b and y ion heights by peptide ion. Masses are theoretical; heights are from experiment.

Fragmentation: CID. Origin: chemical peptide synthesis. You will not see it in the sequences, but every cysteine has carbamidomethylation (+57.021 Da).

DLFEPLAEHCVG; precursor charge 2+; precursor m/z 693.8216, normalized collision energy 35
	mz[229.12]=0.030 [b2]
	mz[335.14]=0.030 [y3]
	mz[376.19]=0.090 [b3]
	mz[441.71]=0.040 [y8++]
	mz[472.20]=0.050 [y4]
	mz[505.23]=0.170 [b4]
	mz[506.23]=0.040 [y9++]
	mz[579.77]=0.120 [y10++]
	mz[601.24]=0.070 [y5]
	mz[602.28]=0.020 [b5]
	mz[606.77]=0.060 [b10++]
	mz[636.31]=0.030 [y11++]
	mz[656.31]=1.000 [b11++]
	mz[672.28]=0.110 [y6]
	mz[715.37]=0.040 [b6]
	mz[785.36]=0.020 [y7]
	mz[786.40]=0.050 [b7]
	mz[882.41]=0.600 [y8]
	mz[915.45]=0.040 [b8]
	mz[1011.46]=0.150 [y9]
	mz[1052.50]=0.250 [b9]
	mz[1158.52]=0.050 [y10]
	mz[1212.54]=0.020 [b10]

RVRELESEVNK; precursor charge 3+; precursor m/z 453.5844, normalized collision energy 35
	mz[128.59]=0.040 [b2++]
	mz[147.11]=0.070 [y1]
	mz[180.62]=0.010 [y3++]
	mz[206.64]=0.030 [b3++]
	mz[261.16]=0.070 [y2]
	mz[271.16]=0.070 [b4++]
	mz[327.71]=0.020 [b5++]
	mz[360.22]=0.130 [y3]
	mz[392.23]=0.120 [b6++]
	mz[435.74]=0.120 [b7++]
	mz[500.26]=0.880 [b8++]
	mz[541.32]=0.060 [b4]
	mz[549.80]=1.000 [b9++]
	mz[576.30]=0.080 [y5]
	mz[601.82]=0.010 [y10++]
	mz[606.82]=0.850 [b10++]
	mz[705.34]=0.010 [y6]
	mz[818.43]=0.020 [y7]

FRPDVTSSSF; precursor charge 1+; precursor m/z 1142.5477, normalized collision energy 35
	mz[516.26]=1.000 [b4]
	mz[528.23]=0.020 [y5]
	mz[615.32]=0.240 [b5]
	mz[716.37]=0.060 [b6]
	mz[803.40]=0.100 [b7]
	mz[839.38]=0.180 [y8]
	mz[890.44]=0.070 [b8]
	mz[977.47]=0.160 [b9]
	mz[995.48]=0.920 [y9]

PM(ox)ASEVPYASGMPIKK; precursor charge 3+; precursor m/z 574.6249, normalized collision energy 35
	mz[243.18]=0.020 [y4++]
	mz[245.10]=0.090 [b2]
	mz[275.21]=0.040 [y2]
	mz[316.13]=0.080 [b3]
	mz[337.21]=0.010 [y6++]
	mz[380.72]=0.170 [y7++]
	mz[388.29]=0.020 [y3]
	mz[403.16]=0.030 [b4]
	mz[416.24]=0.200 [y8++]
	mz[485.34]=0.250 [y4]
	mz[497.77]=0.020 [y9++]
	mz[532.21]=0.140 [b5]
	mz[546.30]=1.000 [y10++]
	mz[595.83]=0.070 [y11++]
	mz[616.39]=0.080 [y5]
	mz[631.28]=0.820 [b6]
	mz[660.36]=0.030 [y12++]
	mz[673.41]=0.260 [y6]
	mz[703.87]=0.130 [y13++]
	mz[728.33]=0.030 [b7]
	mz[739.39]=0.580 [y14++]
	mz[760.44]=0.590 [y7]
	mz[812.91]=0.180 [y15++]
	mz[831.48]=0.330 [y8]
	mz[891.39]=0.170 [b8]
	mz[962.43]=0.050 [b9]
	mz[994.54]=0.090 [y9]
	mz[1091.59]=0.080 [y10]
	mz[1106.48]=0.040 [b11]
	mz[1237.52]=0.040 [b12]

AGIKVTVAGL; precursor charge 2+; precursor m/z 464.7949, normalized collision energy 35
	mz[132.10]=0.030 [y1]
	mz[189.12]=0.510 [y2]
	mz[242.15]=0.070 [b3]
	mz[260.16]=0.370 [y3]
	mz[359.23]=0.170 [y4]
	mz[370.24]=0.120 [b4]
	mz[399.25]=0.300 [b9++]
	mz[400.77]=0.130 [y8++]
	mz[429.28]=0.030 [y9++]
	mz[469.31]=0.030 [b5]
	mz[559.34]=0.070 [y6]
	mz[570.36]=0.240 [b6]
	mz[669.43]=0.610 [b7]
	mz[687.44]=0.140 [y7]
	mz[740.47]=1.000 [b8]
	mz[797.49]=0.630 [b9]
	mz[800.52]=0.030 [y8]

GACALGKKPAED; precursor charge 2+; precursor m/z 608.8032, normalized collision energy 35
	mz[263.09]=0.040 [y2]
	mz[289.10]=0.240 [b3]
	mz[334.12]=0.010 [y3]
	mz[360.13]=0.320 [b4]
	mz[393.72]=0.020 [b8++]
	mz[429.24]=0.060 [y8++]
	mz[431.18]=0.590 [y4]
	mz[464.76]=0.100 [y9++]
	mz[473.22]=0.370 [b5]
	mz[477.76]=0.050 [b10++]
	mz[530.24]=0.200 [b6]
	mz[542.28]=0.430 [b11++]
	mz[544.77]=0.780 [y10++]
	mz[559.27]=0.440 [y5]
	mz[580.29]=0.090 [y11++]
	mz[658.33]=0.080 [b7]
	mz[687.37]=0.190 [y6]
	mz[744.39]=1.000 [y7]
	mz[786.43]=0.530 [b8]
	mz[857.47]=0.450 [y8]
	mz[883.48]=0.040 [b9]
	mz[928.51]=0.270 [y9]
	mz[954.52]=0.100 [b10]

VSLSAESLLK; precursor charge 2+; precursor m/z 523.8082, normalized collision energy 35
	mz[187.11]=0.150 [b2]
	mz[260.20]=0.050 [y2]
	mz[300.19]=0.030 [b3]
	mz[373.28]=0.030 [y3]
	mz[387.22]=0.120 [b4]
	mz[430.76]=0.440 [y8++]
	mz[458.26]=0.070 [b5]
	mz[460.31]=0.130 [y4]
	mz[474.27]=0.030 [y9++]
	mz[587.30]=0.040 [b6]
	mz[589.36]=0.290 [y5]
	mz[660.39]=0.450 [y6]
	mz[747.42]=1.000 [y7]
	mz[787.42]=0.040 [b8]
	mz[860.51]=0.970 [y8]
	mz[900.50]=0.080 [b9]
	mz[947.54]=0.260 [y9]

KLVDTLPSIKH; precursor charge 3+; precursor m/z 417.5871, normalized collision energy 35
	mz[156.08]=0.130 [y1]
	mz[242.19]=0.030 [b2]
	mz[279.17]=0.050 [b5++]
	mz[284.17]=0.010 [y2]
	mz[291.17]=1.000 [y5++]
	mz[335.71]=0.010 [b6++]
	mz[341.25]=0.010 [b3]
	mz[347.72]=0.020 [y6++]
	mz[397.26]=0.040 [y3]
	mz[398.24]=0.160 [y7++]
	mz[427.75]=0.030 [b8++]
	mz[455.75]=0.020 [y8++]
	mz[456.28]=0.100 [b4]
	mz[484.29]=0.100 [y4]
	mz[505.29]=0.170 [y9++]
	mz[548.34]=0.010 [b10++]
	mz[557.33]=0.440 [b5]
	mz[561.83]=0.400 [y10++]
	mz[581.34]=0.780 [y5]
	mz[670.41]=0.300 [b6]
	mz[967.58]=0.020 [b9]

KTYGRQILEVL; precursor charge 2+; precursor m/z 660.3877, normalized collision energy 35
	mz[231.17]=0.030 [y2]
	mz[360.21]=0.010 [y3]
	mz[424.24]=0.020 [b7++]
	mz[473.30]=0.040 [y4]
	mz[480.78]=0.100 [b8++]
	mz[545.82]=0.560 [y9++]
	mz[586.38]=0.230 [y5]
	mz[594.84]=1.000 [b10++]
	mz[596.34]=0.020 [y10++]
	mz[606.34]=0.030 [b5]
	mz[734.39]=0.020 [b6]
	mz[847.48]=0.090 [b7]
	mz[927.56]=0.030 [y8]
	mz[960.56]=0.140 [b8]
	mz[1089.61]=0.070 [b9]
	mz[1090.63]=0.100 [y9]
	mz[1191.67]=0.130 [y10]